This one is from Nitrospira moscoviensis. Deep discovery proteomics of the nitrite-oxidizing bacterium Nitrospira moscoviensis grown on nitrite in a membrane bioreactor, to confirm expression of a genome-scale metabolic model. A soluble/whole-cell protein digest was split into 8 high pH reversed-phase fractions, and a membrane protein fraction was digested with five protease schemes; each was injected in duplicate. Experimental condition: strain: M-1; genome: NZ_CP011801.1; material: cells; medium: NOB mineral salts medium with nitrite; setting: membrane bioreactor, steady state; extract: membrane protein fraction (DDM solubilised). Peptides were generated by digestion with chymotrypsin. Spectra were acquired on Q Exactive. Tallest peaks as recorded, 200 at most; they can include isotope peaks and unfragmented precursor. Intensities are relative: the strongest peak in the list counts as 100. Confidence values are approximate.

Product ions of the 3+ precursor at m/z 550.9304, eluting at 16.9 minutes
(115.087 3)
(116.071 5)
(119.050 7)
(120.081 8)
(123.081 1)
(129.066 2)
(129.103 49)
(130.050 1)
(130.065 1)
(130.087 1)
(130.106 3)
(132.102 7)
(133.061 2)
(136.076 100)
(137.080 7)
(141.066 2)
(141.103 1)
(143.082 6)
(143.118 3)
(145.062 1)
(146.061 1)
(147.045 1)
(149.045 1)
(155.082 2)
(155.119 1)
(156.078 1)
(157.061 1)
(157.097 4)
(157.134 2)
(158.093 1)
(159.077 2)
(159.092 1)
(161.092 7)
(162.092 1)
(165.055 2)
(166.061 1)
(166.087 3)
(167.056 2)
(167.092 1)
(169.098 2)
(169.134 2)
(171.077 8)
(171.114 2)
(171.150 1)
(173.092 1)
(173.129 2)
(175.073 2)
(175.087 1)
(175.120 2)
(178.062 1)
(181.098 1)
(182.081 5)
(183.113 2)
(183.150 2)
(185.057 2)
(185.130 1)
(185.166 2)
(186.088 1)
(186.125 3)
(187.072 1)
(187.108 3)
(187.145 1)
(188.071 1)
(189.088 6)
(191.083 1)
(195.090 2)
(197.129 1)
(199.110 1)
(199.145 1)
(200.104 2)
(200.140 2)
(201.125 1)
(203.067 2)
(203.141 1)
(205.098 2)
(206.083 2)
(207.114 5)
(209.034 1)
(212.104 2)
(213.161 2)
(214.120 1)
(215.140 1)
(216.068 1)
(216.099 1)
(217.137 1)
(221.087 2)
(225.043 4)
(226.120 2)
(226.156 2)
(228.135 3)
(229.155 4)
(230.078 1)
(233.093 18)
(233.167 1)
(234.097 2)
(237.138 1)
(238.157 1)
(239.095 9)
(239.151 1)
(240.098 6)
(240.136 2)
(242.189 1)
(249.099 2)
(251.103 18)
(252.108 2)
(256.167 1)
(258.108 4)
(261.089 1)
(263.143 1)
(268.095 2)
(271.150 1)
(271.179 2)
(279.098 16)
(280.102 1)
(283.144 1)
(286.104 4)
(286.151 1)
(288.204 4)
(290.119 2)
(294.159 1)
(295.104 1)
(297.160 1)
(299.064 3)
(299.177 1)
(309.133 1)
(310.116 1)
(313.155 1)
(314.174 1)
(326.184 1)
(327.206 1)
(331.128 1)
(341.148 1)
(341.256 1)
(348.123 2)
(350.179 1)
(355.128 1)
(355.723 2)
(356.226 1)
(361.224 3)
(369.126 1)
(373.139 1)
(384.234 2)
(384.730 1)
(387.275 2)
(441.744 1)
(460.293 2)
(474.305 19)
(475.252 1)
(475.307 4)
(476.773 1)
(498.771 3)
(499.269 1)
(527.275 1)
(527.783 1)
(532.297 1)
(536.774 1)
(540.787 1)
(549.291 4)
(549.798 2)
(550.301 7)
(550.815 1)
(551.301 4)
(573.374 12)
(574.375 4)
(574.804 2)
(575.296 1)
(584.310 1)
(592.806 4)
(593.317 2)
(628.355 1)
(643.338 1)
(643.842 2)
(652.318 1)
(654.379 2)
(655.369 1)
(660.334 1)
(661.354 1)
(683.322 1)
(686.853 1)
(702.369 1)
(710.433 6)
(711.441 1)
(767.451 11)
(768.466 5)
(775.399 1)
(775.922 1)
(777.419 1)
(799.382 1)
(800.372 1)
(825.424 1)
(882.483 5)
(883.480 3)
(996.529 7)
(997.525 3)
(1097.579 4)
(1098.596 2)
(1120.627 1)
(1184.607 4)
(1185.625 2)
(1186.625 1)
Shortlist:
- YDSTSTNDGHVSVRL (confidence 99%)
Chemical formula: C68H107N21O27
Theoretical neutral mass: 1649.7645 Da
Intensity explained: 48%
Cleavages seen: 12 of 14
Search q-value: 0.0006
Organism: Nitrospira moscoviensis
Observed mass: 1649.769 Da
Order not fixed by the main ion series: Y1-D2, S3-T4
Identified fragments: 132.102 y_1, 136.076 Imm-Y, 137.080 Imm-Y iso1, 161.092 internal ST-CO, 167.092 internal GH-CO, 169.098 internal VS-H2O, 171.077 internal ST-H2O, 175.073 internal DS-CO, 185.057 internal DS-H2O, 187.108 internal VS, 189.088 internal ST, 195.090 internal GH, 203.067 internal DS, 216.099 internal TN, 230.078 internal ND, 237.138 internal HV, 251.103 a_2, 252.108 a_2 iso1, 261.089 b_2-H2O, 271.179 y_2-NH3, 279.098 b_2, 280.102 b_2 iso1, 288.204 y_2, 294.159 internal GHV, 310.116 internal DGH, 331.128 internal TND, 348.123 b_3-H2O, 355.723 y_6++, 356.226 y_6++ iso1, 384.234 y_7++, 387.275 y_3, 441.744 y_8++, 474.305 y_4, 475.307 y_4 iso1, 498.771 y_9++, 499.269 y_9++ iso1, 549.291 y_10++, 549.798 y_10++ iso1, 573.374 y_5, 574.375 y_5 iso1, 592.806 y_11++, 686.853 y_13++, 710.433 y_6, 711.441 y_6 iso1, 767.451 y_7, 882.483 y_8, 883.480 y_8 iso1, 996.529 y_9, 997.525 y_9 iso1, 1097.579 y_10, 1184.607 y_11